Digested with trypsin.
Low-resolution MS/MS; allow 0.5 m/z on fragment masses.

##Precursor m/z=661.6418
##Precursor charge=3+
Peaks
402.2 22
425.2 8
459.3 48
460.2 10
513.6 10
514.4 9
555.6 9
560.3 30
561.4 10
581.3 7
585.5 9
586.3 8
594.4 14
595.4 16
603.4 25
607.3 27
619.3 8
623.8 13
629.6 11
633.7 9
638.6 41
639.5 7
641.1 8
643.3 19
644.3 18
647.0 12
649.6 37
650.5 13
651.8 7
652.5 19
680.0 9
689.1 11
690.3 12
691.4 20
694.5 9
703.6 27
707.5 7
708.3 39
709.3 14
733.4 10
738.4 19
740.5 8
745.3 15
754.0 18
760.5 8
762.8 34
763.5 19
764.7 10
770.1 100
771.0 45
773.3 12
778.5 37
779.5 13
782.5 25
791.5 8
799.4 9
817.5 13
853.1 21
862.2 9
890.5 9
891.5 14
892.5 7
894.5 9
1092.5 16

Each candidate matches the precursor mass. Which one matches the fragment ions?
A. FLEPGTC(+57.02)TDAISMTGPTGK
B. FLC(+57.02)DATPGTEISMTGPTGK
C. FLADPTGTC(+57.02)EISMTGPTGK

Selected: B, FLC(+57.02)DATPGTEISMTGPTGK. Counting the matched b and y ions gives 8 for A, 12 for B and 9 for C.

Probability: 0.99
Fragment matches: 402.2: y4; 459.3: y5; 560.3: y6; 691.4: y7; 778.5: y8; 891.5: y9; 638.6: y13++; 689.1: y14++; 862.2: y17++; 607.3: b5; 708.3: b6; 1092.5: b10; 603.4: b11++; 647.0: b12++; 762.8: b14++; 791.5: b15++; 890.5: b17++; 760.5: y8-H2O; 690.3: b6-H2O; 594.4: b11-H2O++; 754.0: b14-H2O++; 460.2: y5 13C; 709.3: b6 13C; 779.5: y8 13C; 892.5: y9 13C